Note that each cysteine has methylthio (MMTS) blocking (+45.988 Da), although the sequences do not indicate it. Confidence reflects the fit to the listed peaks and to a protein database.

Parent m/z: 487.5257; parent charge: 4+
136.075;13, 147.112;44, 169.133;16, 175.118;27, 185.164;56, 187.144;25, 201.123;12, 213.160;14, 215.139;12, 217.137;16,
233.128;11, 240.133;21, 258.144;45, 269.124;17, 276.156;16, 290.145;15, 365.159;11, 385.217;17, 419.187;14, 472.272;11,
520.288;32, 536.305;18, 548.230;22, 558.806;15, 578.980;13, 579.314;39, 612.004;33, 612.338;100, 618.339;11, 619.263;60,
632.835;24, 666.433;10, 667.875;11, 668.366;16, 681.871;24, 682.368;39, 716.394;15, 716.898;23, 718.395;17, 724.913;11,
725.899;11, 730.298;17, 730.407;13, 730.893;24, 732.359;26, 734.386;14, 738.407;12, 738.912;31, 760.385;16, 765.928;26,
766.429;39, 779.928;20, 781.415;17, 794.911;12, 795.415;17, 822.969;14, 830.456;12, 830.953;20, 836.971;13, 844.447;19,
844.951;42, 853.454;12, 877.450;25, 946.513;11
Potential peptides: {"IVERPVHIDRPYPVEK": 0.90}
Modified residues: none | Theoretical neutral mass: 1946.0738 Da | Share of listed intensity explained: 24% | Cleavages seen: 6 of 15 | Precursor neutral mass: 1946.074 Da | Residues whose order the peaks leave open: E3-H7, I8-Y12, P13-V14
Fragment ions:
136.075;13 "imm. Y", 147.112;44 "y1", 169.133;16 "none", 175.118;27 "none", 185.164;56 "a2", 187.144;25 "none", 201.123;12 "none", 213.160;14 "b2", 215.139;12 "none", 217.137;16 "none",
233.128;11 "none", 240.133;21 "none", 258.144;45 "y2-H2O", 269.124;17 "none", 276.156;16 "y2", 290.145;15 "none", 365.159;11 "none", 385.217;17 "internal VER", 419.187;14 "none", 472.272;11 "y4",
520.288;32 "none", 536.305;18 "none", 548.230;22 "none", 558.806;15 "y9 2+", 578.980;13 "y14 3+", 579.314;39 "none", 612.004;33 "y15 3+", 612.338;100 "none", 618.339;11 "none", 619.263;60 "none",
632.835;24 "none", 666.433;10 "none", 667.875;11 "none", 668.366;16 "none", 681.871;24 "none", 682.368;39 "none", 716.394;15 "y12-H2O 2+", 716.898;23 "y12-H2O 2+ isotope", 718.395;17 "internal PVHIDR", 724.913;11 "none",
725.899;11 "none", 730.298;17 "none", 730.407;13 "none", 730.893;24 "none", 732.359;26 "none", 734.386;14 "none", 738.407;12 "b12 2+", 738.912;31 "none", 760.385;16 "none", 765.928;26 "none",
766.429;39 "none", 779.928;20 "none", 781.415;17 "none", 794.911;12 "none", 795.415;17 "none", 822.969;14 "none", 830.456;12 "none", 830.953;20 "none", 836.971;13 "none", 844.447;19 "none",
844.951;42 "none", 853.454;12 "none", 877.450;25 "none", 946.513;11 "none"

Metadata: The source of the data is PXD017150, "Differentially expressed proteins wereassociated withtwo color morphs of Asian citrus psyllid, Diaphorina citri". Sampled organism(s): Diaphorina citri. Proteolysis was carried out with trypsin. Instrument | Q Exactive.